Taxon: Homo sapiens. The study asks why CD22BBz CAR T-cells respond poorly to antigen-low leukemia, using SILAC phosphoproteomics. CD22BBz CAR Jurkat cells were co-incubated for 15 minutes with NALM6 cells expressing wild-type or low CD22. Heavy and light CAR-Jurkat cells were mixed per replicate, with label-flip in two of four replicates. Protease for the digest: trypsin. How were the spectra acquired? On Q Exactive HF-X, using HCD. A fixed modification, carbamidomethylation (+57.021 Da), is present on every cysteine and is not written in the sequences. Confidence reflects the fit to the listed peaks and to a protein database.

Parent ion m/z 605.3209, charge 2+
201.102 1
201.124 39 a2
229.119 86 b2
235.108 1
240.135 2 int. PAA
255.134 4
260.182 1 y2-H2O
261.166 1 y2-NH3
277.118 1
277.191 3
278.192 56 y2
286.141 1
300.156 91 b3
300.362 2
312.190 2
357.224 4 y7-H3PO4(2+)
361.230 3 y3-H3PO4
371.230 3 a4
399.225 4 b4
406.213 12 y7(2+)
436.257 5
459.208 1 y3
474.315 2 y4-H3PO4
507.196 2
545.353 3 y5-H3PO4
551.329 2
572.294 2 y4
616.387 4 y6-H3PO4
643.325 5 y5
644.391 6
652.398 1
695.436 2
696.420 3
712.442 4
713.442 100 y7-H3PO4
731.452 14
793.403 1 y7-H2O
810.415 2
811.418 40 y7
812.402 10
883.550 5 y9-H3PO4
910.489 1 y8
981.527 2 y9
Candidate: DLAVPAALT(+79.97)PR(+6.02)
Confidence: firm, 99%
Modified residues: phosphorylation on T9 and a heavy SILAC label on R11
Intensity explained: 88%
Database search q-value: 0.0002
Protein match: Nuclear pore membrane glycoprotein 210 (NUP210, Q8TEM1)
Protein positions: 1836-1846
Observed mass: 1208.627 Da